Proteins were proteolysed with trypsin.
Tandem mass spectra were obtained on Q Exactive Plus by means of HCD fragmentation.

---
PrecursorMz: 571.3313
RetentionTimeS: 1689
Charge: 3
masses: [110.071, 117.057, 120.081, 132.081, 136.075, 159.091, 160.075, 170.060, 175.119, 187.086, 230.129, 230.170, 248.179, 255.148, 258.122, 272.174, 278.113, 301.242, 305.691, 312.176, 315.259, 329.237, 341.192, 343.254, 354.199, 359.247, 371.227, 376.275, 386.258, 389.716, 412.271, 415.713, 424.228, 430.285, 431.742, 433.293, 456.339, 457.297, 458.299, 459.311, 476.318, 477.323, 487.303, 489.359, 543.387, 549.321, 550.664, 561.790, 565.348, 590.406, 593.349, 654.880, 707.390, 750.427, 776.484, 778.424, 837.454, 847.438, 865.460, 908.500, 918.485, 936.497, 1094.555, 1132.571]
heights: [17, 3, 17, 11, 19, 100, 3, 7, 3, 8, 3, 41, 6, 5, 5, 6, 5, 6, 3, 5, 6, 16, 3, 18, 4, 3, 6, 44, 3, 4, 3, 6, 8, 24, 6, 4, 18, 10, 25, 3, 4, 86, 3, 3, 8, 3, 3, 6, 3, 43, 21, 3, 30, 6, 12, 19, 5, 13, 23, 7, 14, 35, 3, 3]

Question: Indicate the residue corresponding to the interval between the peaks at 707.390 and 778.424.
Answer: They sit 71.034 apart, and that matches alanine (A) (residue mass 71.037).

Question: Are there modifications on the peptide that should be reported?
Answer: Yes. Modification(s): a TMT 6/10/11-plex tag on the N-terminus and a TMT 6/10/11-plex tag on K11.

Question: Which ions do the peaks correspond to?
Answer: W immonium 159.091, y2 477.323, y1 376.275, y3 590.406, intact tag 230.170, b7 936.497, b4 707.390, b2 430.285, b6 865.460, b3 593.349, b5 778.424, Y immonium 136.075, b1 329.237, b7-H2O 918.485, y4 776.484, a7 908.500, a1 301.242, int(AW) 258.122, int(YN) 278.113, int(AW-CO) 230.129, b2-H2O 412.271, a3 565.348, y2-H2O 459.311, y1-NH3 359.247

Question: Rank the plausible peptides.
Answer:
1) [TMT6plex]-VTYNASAWLTK[TMT6plex] (confidence 0.99)

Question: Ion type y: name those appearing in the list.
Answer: y1, y2, y3 and y4.

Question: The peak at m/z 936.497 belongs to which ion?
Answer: It is b7 at m/z 936.497: the first 7 residues (VTYNASA), charge 1+.

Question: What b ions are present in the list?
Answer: b1, b2, b3, b4, b5, b6 and b7.